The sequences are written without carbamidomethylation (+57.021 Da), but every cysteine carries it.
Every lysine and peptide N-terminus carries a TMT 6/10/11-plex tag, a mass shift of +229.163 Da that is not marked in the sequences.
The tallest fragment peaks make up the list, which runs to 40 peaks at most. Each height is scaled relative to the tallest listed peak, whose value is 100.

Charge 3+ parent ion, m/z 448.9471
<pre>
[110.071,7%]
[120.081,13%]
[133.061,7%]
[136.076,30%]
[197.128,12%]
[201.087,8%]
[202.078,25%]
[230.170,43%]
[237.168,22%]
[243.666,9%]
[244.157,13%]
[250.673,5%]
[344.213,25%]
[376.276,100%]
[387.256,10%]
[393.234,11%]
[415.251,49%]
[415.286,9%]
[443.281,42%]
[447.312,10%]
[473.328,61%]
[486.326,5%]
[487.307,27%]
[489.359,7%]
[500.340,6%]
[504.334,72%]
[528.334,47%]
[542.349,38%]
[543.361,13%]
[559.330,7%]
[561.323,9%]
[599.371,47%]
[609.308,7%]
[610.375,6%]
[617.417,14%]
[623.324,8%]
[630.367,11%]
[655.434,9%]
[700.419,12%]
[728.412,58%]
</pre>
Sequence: NAIAEIQK
Assignment confidence: 99%
Lower-ranked matches: nothing close
Formula: C54[13C]8H107N13[15N]2O17; Mass error: +1.2 ppm; Intensity explained: 59%; Cleavages seen: 7 of 7; Protein match: Tetratricopeptide repeat protein (QX233_10645, A0AAJ1R7G4); Location: 112-119; Precursor neutral mass: 1343.819 Da; Order taken from the database: none
Annotated peaks:
internal AE: 201.087
cleaved tag: 230.170
y2-NH3^2: 244.157
b1: 344.213
y1: 376.276
a2: 387.256
b2: 415.251
y2-H2O: 486.326
y2-NH3: 487.307
a3: 500.340
y2: 504.334
b3: 528.334
b4: 599.371
y3: 617.417
a5: 700.419
b5: 728.412

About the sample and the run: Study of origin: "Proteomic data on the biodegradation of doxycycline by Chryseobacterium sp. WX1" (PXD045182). Sample species: Chryseobacterium sp. P567. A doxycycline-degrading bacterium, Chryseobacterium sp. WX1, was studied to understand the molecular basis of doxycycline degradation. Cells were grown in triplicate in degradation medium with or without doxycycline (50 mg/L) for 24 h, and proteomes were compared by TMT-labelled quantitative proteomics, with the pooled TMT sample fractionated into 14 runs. The sample: strain: WX1; material: cells; time: 24 h; medium: doxycycline degradation medium. The protease used was trypsin. The fragmentation method was HCD, and the measurements were made on Orbitrap Exploris 480.